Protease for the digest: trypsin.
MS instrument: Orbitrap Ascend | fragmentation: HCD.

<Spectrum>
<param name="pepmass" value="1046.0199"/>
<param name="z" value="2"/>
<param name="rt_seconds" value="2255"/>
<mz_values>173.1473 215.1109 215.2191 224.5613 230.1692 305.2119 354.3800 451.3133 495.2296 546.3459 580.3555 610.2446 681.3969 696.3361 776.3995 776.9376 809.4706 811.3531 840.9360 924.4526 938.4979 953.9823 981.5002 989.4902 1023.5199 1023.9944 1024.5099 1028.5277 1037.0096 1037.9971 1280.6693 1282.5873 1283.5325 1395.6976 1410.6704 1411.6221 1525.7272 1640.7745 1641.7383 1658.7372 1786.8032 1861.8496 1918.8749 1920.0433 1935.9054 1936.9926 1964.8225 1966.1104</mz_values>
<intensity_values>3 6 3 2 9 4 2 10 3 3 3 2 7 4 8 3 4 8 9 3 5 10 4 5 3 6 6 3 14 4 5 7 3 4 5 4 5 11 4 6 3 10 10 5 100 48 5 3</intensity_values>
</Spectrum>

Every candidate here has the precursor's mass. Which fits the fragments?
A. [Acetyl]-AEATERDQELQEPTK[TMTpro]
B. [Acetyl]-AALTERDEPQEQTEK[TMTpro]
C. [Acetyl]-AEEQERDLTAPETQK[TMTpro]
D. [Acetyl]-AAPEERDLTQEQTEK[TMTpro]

Result: D, [Acetyl]-AAPEERDLTQEQTEK[TMTpro].

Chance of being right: 99%
Interpreted peaks: tag ion (305.2119), y1+ (451.3133), y2+ (580.3555), y3+ (681.3969), b6+ (696.3361), y10++ (776.3995), y4+ (809.4706), b7+ (811.3531), y11++ (840.9360), b8+ (924.4526), y5+ (938.4979), y13++ (953.9823), y14++ (989.4902), precursor-H2O++ (1037.0096), y8+ (1280.6693), b11+ (1282.5873), y9+ (1395.6976), b12+ (1410.6704)